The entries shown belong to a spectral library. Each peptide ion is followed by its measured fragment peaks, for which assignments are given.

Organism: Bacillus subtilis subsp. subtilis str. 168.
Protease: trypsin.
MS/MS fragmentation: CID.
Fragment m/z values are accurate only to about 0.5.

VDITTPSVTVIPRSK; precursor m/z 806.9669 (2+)
399.2, 4;
429.3, 3 (b4);
470.4, 3 (y4-NH3);
487.3, 30 (y4);
488.4, 5 (y4 M+1);
494.2, 4;
512.3, 8 (b5-H2O);
530.4, 3 (b5);
542.5, 18 (y10^2);
593.0, 6;
600.3, 17 (y5);
601.2, 5 (y5 M+1);
612.1, 13;
643.4, 11 (y12^2);
644.1, 3;
672.5, 8;
682.2, 3;
699.8, 28 (y13^2 or y6);
700.5, 13;
725.6, 3;
733.6, 3;
749.1, 3;
754.4, 3;
757.8, 4;
760.7, 3;
762.6, 3;
763.6, 5;
764.4, 5;
770.9, 3;
771.7, 5;
772.3, 6;
774.4, 4;
776.3, 6;
780.1, 3;
783.6, 4 (y7-NH3);
784.9, 13;
785.5, 7;
786.4, 5;
788.9, 14;
789.6, 13;
790.5, 3;
792.5, 19;
795.6, 3 (b8-H2O);
797.8, 5;
798.7, 4;
800.6, 5 (y7);
899.7, 3 (y8);
911.5, 3;
955.8, 3;
974.7, 4;
986.7, 4 (y9);
995.5, 4 (b10-H2O);
1013.7, 3 (b10);
1065.9, 3;
1083.7, 100 (y10);
1084.7, 37 (y10 M+1);
1095.5, 4;
1108.7, 5 (b11-H2O);
1126.7, 3 (b11);
1184.8, 11 (y11);
1185.8, 4 (y11 M+1);
1222.8, 4;
1223.7, 4;
1285.8, 6 (y12)
Est. probability: 99%

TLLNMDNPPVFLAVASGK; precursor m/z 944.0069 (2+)
291.2, 3 (y3);
362.2, 5 (y4);
532.3, 5 (y6);
543.4, 2 (y11^2);
556.4, 3 (b5-NH3);
573.3, 3 (b5);
645.4, 3 (y7);
670.4, 3 (b6-H2O);
671.5, 3;
688.3, 6 (b6);
740.4, 3;
767.3, 4;
768.4, 8;
771.7, 3;
780.5, 4 (y15^2);
784.4, 8 (b7-H2O);
785.3, 18 (b7-NH3);
792.5, 14 (y8);
802.5, 9 (b7);
812.7, 3;
828.1, 5;
833.6, 2;
837.0, 9 (y16^2);
855.6, 3;
861.8, 3;
869.8, 3;
870.8, 5;
871.6, 6;
879.6, 7;
891.4, 4;
897.6, 2;
899.6, 3;
903.3, 2;
908.9, 7;
911.7, 3;
912.8, 3;
913.7, 7;
917.9, 5;
919.8, 3;
922.2, 23;
923.1, 4;
925.3, 3;
926.3, 16;
927.1, 8;
929.1, 5;
930.1, 4;
935.0, 6 (parent-H2O^2);
988.7, 13 (y10);
1027.0, 4;
1055.8, 2;
1085.6, 100 (y11);
1086.7, 2 (y11 M+1);
1094.8, 2;
1095.6, 3 (b10);
1102.6, 3;
1149.1, 2;
1152.2, 2;
1199.7, 26 (y12);
1214.7, 2;
1314.7, 25 (y13);
1355.8, 3 (b12);
1445.8, 4 (y14);
1525.8, 4 (b14);
1559.8, 4 (y15)
Est. probability: 99%